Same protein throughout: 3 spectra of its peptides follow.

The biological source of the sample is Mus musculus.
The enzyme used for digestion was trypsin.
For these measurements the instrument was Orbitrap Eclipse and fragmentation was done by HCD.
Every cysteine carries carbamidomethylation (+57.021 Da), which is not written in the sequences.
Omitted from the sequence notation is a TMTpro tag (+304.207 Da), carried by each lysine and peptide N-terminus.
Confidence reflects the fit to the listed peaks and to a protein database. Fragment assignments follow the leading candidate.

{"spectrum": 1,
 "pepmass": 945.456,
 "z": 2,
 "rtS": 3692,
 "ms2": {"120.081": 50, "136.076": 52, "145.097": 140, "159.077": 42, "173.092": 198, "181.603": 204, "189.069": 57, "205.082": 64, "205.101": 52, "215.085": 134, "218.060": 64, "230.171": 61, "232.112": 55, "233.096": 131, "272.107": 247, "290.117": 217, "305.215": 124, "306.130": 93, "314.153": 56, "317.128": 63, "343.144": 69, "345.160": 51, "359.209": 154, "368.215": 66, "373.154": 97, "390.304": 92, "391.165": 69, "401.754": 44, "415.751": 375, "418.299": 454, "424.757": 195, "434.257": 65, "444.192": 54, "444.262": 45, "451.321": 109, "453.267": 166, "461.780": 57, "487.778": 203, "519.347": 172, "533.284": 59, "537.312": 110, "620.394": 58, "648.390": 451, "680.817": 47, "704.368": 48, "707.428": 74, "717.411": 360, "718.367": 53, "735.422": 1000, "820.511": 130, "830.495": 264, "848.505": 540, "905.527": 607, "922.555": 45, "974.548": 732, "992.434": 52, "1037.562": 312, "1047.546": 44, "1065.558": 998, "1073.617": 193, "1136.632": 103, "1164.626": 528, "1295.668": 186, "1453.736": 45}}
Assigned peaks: y2 +AD 205.082, y3 +T 306.130, b1 +I 418.299, b2 +T 519.347, b3 +E 648.390, b4 +S 735.422, b5 +I 848.505, b6 +G 905.527, b7 +C 1065.558, b8 +V 1164.626, b9 +M 1295.668, b11 +TG 1453.736, b4-H2O 717.411, b5-H2O 830.495, b7-H2O 1047.546, a1 390.304, a3 620.394, a4 707.428, a5 820.511, a7 1037.562, a8 1136.632, internal-TA-CO 145.097, internal-TG 159.077, internal-TA 173.092, internal-GM 189.069, internal-MT-CO 205.101, internal-MT-H2O 215.085, internal-GC 218.060, internal-MT 233.096, internal-MTG-H2O 272.107, internal-MTG 290.117, internal-GCV 317.128, internal-TGMT 391.165, whole tag 305.215
Putative peptide: ITESIGCVMTGMTAD, confident, 99%

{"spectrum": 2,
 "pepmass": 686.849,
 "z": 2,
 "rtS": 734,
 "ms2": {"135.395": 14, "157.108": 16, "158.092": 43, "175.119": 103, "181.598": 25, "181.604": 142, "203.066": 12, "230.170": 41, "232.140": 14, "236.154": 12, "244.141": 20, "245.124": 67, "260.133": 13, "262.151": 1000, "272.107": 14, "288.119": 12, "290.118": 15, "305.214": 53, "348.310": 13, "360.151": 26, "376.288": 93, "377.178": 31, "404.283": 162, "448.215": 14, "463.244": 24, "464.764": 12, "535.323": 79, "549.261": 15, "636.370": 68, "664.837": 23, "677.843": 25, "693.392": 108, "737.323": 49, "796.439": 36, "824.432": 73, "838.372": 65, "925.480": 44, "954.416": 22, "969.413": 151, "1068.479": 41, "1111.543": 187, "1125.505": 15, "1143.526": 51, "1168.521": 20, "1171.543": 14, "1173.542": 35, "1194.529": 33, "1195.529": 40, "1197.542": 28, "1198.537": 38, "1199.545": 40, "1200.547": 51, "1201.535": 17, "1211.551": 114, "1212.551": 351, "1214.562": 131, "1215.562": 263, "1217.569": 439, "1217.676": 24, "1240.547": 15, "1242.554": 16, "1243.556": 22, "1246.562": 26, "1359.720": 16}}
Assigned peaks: y1 +R 175.119, y2 +S 262.151, y3 +D 377.178, y4 +A 448.215, y5 +T 549.261, y7 +GM 737.323, y8 +T 838.372, y9 +M 969.413, b1 +V 404.283, b2 +M 535.323, b3 +T 636.370, b4 +G 693.392, b5 +M 824.432, b6 +T 925.480, b8 +AD 1111.543, y1-H2O 157.108, y1-NH3 158.092, y2-H2O 244.141, y2-NH3 245.124, y3-NH3 360.151, a1 376.288, a5 796.439, parent-H2O²⁺ 677.843, internal-DS 203.066, internal-MTG-H2O 272.107, internal-TAD 288.119, internal-MTG 290.118, whole tag 305.214
Putative peptide: VMTGMTADSR, confident, 99%

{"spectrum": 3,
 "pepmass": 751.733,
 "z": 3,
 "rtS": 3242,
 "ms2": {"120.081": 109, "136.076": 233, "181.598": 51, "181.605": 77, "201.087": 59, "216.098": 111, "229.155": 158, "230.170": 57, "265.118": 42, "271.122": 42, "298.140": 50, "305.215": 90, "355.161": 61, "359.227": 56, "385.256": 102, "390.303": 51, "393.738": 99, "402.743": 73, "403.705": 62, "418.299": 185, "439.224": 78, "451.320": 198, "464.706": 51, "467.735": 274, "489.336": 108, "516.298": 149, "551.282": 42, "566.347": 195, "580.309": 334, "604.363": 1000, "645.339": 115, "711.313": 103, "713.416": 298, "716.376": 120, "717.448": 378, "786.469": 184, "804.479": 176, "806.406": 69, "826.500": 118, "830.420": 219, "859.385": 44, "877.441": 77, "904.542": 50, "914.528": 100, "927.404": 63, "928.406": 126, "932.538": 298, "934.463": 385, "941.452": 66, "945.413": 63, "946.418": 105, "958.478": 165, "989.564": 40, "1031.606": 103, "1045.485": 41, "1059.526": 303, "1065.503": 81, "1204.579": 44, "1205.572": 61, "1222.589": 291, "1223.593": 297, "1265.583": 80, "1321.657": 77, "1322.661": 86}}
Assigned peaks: y2 +PL 229.155, y3 +R 385.256, y4 +M 516.298, y5 +E 645.339, y6 +A 716.376, y7 +N 830.420, y8 +Q 958.478, y9 +T 1059.526, y10 +Y 1222.589, y11 +V 1321.657, b1 +I 418.299, b2 +A 489.336, b3 +D 604.363, b4 +I 717.448, b5 +S 804.479, b6 +Q 932.538, b7 +V 1031.606, y8-NH3 941.452, y10-H2O 1204.579, y10-NH3 1205.572, b5-H2O 786.469, b6-H2O 914.528, a1 390.303, a6 904.542, internal-AE 201.087, internal-SQ 216.098, internal-YT 265.118, imm(Y) 136.076, whole tag 305.215, y10+i 1223.593, y11+i 1322.661
Putative peptide: IADISQVYTQNAEMRPL, confident, 99%

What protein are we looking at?
Proteasome subunit alpha type-6 (Psma6, Q9QUM9).

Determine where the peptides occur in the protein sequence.
ITESIGCVMTGMTAD (72-86), VMTGMTADSR (79-88), IADISQVYTQNAEMRPL (118-134).

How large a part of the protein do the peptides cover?
34 of 246 residues; coverage 14%.